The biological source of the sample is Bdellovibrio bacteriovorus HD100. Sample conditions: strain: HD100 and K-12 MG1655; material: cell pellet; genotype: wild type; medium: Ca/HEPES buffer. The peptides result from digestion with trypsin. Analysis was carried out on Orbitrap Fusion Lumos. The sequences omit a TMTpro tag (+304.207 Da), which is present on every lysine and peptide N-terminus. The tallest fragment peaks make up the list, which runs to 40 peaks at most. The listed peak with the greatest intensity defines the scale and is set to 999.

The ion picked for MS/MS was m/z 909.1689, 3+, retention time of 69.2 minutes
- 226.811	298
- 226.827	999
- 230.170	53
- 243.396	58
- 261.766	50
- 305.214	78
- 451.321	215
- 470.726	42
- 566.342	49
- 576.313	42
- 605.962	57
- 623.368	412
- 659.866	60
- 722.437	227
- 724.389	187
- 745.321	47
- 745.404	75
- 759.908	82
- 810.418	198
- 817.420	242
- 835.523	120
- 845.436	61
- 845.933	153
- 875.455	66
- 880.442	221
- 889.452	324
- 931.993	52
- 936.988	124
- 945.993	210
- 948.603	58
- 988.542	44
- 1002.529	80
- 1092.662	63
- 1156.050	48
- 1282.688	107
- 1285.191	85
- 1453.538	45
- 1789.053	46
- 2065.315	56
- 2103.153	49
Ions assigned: 451.32 -> y1+ | 566.34 -> y2+ | 623.37 -> y3+ | 722.44 -> y4+ | 835.52 -> y5+ | 948.60 -> y6+ | 1092.66 -> y8+ | 659.87 -> b6++ | 724.39 -> b7++ | 759.91 -> b8++ | 817.42 -> b9++ | 845.93 -> b10++ | 889.45 -> b11++ | 945.99 -> b12++ | 1002.53 -> b13++ | 2103.15 -> b14+ | 880.44 -> b11-H2O++ | 936.99 -> b12-H2O++ | 305.21 -> cleaved tag
Hits:
- EKYTGMEADGSLLVGDK | secure, 99%
Modified residues: only the fixed ones
Elemental formula: C101[13C]21H200N22[15N]6O38S
Calculated monoisotopic mass: 2724.4826 Da
Intensity explained: 54%
Bond coverage: 11 of 16
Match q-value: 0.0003
Neutral mass: 2724.485 Da
Order taken from the database: E1-M6